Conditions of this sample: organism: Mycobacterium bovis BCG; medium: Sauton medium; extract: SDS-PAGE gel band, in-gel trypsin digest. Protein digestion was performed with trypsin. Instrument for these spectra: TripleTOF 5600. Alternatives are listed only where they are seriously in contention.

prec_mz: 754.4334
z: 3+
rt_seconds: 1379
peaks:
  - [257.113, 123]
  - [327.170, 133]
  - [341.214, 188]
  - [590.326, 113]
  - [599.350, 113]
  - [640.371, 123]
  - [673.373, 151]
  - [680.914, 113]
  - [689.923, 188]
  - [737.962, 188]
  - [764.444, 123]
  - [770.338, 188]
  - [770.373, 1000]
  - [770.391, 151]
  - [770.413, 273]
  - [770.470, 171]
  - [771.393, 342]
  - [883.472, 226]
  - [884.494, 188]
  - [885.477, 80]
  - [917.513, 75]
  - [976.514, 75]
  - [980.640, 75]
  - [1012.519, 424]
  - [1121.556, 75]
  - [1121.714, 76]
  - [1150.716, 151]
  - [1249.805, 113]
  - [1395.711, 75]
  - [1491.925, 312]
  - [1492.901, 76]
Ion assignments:
ion	m/z
y7+	770.37
y8+ +I	883.47
y9+ +E	1012.52
b10+	980.64
b12+ +LG	1150.72
b13+ +V	1249.81
b14++ +E	689.92
b15+ +I	1491.93
b14-H2O++	680.91
b15-NH3++	737.96
Peptide call: LKLVGTLPASLGVEIPANSEPR, probability 0.60